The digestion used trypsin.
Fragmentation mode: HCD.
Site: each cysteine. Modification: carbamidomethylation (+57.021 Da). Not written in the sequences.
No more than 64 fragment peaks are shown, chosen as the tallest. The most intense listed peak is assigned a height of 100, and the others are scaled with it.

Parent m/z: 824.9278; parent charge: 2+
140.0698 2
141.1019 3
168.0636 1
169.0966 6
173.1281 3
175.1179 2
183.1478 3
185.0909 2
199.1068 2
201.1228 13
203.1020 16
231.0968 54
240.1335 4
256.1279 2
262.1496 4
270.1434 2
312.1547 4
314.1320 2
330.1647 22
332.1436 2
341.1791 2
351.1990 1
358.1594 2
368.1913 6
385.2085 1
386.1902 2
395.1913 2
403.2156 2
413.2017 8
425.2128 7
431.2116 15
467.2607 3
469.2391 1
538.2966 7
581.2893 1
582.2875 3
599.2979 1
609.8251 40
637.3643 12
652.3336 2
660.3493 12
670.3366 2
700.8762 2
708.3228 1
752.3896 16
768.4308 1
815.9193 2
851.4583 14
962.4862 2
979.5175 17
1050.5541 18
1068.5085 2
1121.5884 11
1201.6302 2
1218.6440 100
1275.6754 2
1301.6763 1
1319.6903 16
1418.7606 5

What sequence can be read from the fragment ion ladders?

Precursor neutral mass is 1647.841 Da (m/z 824.9278, charge state 2+).

y series | from C-terminus | start H2O + H+ (19.018):
y1 175.1179: +156.1001 = R
y2 262.1496: +87.0317 = S
y3 425.2128: +163.0632 = Y
y4 538.2966: +113.0838 = L/I
y5 637.3643: +99.0677 = V
y6 752.3896: +115.0253 = D
y7 851.4583: +99.0687 = V
y8 979.5175: +128.0592 = Q
y9 1050.5541: +71.0366 = A
y10 1121.5884: +71.0343 = A
y11 1218.6440: +97.0556 = P
y12 1319.6903: +101.0463 = T
y13 1418.7606: +99.0703 = V
Taking the last y ion from MH+ leaves 230.09 = a gap consistent with E + T

Start at 1.007 (a proton) and follow the b series from the N-terminus:
b2 231.0968: +230.0895 = a gap consistent with E + T, or M + V
b3 330.1647: +99.0679 = V
b4 431.2116: +101.0469 = T
b6 599.2979: +168.0863 = a gap consistent with A + P
b7 670.3366: +71.0387 = A

So far the sequence reads (230.0895 Da)VTPAAQVDVLYSR, with masses in place of the unread parts. Any L could be I.

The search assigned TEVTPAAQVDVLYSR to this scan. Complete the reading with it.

TE weighs 230.090, for the gap of 230.0895.
The whole peptide comes to 1647.847 Da, against 1647.841 measured.

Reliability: secure
Labelled peaks: int(PA-CO) = 141.1019; int(PA) = 169.0966; int(VT-CO) = 173.1281; y1 = 175.1179; int(TP) = 199.1068; int(VT) = 201.1228; a2 = 203.1020; b2 = 231.0968; int(PAA) = 240.1335; y2 = 262.1496; int(TPA) = 270.1434; b3-H2O = 312.1547; b3 = 330.1647; int(TPAA) = 341.1791; int(PAAQ) = 368.1913; a4 = 403.2156; b4-H2O = 413.2017; y3 = 425.2128; b4 = 431.2116; int(PAAQV) = 467.2607; y4 = 538.2966; b6-H2O = 581.2893; int(PAAQVD) = 582.2875; b6 = 599.2979; y11^2 = 609.8251; y5 = 637.3643; b7-H2O = 652.3336; y12^2 = 660.3493; b7 = 670.3366; y13-H2O^2 = 700.8762; y6 = 752.3896; precursor-H2O^2 = 815.9193; y7 = 851.4583; y8-NH3 = 962.4862; y8 = 979.5175; y9 = 1050.5541; y10 = 1121.5884; y11 = 1218.6440; y12-H2O = 1301.6763; y12 = 1319.6903; y13 = 1418.7606